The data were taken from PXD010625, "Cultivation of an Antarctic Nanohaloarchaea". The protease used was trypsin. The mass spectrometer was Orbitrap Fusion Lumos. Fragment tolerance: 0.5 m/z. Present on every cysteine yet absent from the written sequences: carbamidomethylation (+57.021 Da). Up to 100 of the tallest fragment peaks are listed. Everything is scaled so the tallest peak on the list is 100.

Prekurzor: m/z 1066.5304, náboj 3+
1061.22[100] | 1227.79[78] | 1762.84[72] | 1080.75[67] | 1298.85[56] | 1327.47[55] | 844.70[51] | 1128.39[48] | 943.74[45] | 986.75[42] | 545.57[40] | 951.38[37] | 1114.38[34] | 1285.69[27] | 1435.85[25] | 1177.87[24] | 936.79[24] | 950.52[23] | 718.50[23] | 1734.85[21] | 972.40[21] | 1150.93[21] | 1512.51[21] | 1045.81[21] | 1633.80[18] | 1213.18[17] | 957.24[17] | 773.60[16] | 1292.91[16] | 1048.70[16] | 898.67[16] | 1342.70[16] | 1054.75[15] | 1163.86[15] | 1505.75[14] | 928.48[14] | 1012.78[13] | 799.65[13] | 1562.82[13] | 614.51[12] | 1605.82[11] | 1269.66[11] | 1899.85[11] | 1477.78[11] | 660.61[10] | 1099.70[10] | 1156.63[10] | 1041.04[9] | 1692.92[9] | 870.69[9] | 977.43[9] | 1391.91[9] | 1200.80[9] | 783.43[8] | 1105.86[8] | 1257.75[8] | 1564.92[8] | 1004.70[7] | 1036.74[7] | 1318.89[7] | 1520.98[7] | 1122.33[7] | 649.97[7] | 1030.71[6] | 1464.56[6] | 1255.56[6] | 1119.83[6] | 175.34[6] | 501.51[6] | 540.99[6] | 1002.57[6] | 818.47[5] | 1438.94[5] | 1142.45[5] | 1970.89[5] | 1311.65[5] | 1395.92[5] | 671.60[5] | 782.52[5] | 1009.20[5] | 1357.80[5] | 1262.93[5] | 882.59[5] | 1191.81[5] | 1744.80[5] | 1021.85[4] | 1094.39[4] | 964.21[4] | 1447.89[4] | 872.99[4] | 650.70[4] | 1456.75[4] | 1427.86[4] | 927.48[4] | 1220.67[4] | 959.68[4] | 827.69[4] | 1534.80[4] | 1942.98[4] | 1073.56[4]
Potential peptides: {"LRTNEGQVGGSGEGYGAEHAFHVALDKLER": "99%"}
Mods: none; Elemental formula: C137H213N43O46; Error: +1.4 ppm; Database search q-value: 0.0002; Observed mass: 3196.569 Da; Stretches of unproven order: L1-E5, G10-S11, K27-L28
Matched peaks: 175.34 y1 | 545.57 y4 | 660.61 y5 | 773.60 y6 | 844.70 y7 | 943.74 y8 | 1080.75 y9 | 540.99 y9^2 | 1227.79 y10 | 1298.85 y11 | 649.97 y11^2 | 1435.85 y12 | 718.50 y12^2 | 1564.92 y13 | 818.47 y14^2 | 1692.92 y15 | 928.48 y16^2 | 957.24 y17^2 | 1021.85 y18^2 | 1122.33 y21^2 | 1150.93 y22^2 | 1292.91 y25^2 | 614.51 b5 | 671.60 b6 | 799.65 b7 | 898.67 b8 | 1099.70 b11 | 1156.63 b12 | 1285.69 b13 | 1342.70 b14 | 1505.75 b15 | 1562.82 b16 | 1633.80 b17 | 1762.84 b18 | 1899.85 b19 | 950.52 b19^2 | 1970.89 b20 | 1128.39 b22^2 | 1177.87 b23^2 | 1213.18 b24^2 | 1269.66 b25^2 | 1327.47 b26^2 | 1447.89 b28^2 | 1512.51 b29^2 | 827.69 y7-17 | 1041.04 y19-18^2 | 1744.80 b18-18 | 872.99 b18-18^2 | 1438.94 b28-18^2 | 1257.75 a13 | 1012.78 b10 or y18-18^2